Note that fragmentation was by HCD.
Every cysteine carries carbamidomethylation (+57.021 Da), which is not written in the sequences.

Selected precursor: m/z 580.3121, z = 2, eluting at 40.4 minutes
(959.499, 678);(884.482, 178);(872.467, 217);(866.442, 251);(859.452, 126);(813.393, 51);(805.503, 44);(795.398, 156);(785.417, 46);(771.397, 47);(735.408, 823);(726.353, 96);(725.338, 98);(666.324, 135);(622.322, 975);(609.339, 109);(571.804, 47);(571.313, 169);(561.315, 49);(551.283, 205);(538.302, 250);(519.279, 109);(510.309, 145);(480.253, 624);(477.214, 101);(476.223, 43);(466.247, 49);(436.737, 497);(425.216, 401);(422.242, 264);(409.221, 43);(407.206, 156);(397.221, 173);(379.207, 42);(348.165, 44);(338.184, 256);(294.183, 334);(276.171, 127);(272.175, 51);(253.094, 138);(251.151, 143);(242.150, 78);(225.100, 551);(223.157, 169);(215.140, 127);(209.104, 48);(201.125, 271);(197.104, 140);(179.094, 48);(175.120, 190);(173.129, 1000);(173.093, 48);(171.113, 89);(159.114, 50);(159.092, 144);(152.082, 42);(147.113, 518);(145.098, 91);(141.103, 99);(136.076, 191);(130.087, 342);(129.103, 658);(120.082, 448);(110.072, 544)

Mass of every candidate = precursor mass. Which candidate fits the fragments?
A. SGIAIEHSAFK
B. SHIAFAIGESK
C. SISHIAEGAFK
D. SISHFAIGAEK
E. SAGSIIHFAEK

Candidate C, SISHIAEGAFK.

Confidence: very strong, 99%
Ions assigned: {"110.072": "immonium H", "120.082": "immonium F", "129.103": "y1-H2O", "130.087": "y1-NH3", "147.113": "y1", "173.129": "a2", "197.104": "SH-CO internal", "201.125": "b2", "223.157": "HI-CO internal", "225.100": "SH internal", "251.151": "HI internal", "276.171": "y2-H2O", "294.183": "y2", "338.184": "ISH internal", "397.221": "a4", "407.206": "b4-H2O", "409.221": "SHIA internal", "422.242": "y4", "425.216": "b4", "436.737": "y8^2+", "480.253": "y9^2+", "510.309": "a5", "538.302": "b5", "551.283": "y5", "571.313": "prec-H2O^2+", "571.804": "prec-NH3^2+", "609.339": "b6", "622.322": "y6", "735.408": "y7", "795.398": "b8", "866.442": "b9", "872.467": "y8", "959.499": "y9"}